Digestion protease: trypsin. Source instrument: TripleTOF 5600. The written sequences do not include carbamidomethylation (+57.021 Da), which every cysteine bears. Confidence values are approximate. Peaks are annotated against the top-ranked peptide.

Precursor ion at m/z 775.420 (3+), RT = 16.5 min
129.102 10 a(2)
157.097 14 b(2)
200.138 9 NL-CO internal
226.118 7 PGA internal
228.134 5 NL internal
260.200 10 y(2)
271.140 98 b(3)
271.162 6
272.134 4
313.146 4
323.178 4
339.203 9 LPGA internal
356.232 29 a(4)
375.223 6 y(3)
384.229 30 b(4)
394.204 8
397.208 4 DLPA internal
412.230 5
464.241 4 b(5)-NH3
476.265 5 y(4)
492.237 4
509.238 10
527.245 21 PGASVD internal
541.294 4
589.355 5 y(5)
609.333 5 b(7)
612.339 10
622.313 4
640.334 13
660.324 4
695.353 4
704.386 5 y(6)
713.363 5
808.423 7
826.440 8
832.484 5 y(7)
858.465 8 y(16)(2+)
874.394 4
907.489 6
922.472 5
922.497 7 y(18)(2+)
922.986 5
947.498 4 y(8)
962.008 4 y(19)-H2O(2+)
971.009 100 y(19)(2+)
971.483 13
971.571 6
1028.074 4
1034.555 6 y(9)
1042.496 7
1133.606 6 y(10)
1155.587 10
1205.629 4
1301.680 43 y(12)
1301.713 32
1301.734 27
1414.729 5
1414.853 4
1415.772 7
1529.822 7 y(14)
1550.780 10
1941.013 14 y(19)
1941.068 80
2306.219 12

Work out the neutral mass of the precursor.
2323.238 Da, which is the difference m/z − 1.00728 multiplied by 3.

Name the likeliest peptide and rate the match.
* GVNLPGASVDLPAVSDKDITDLK (confidence 0.99)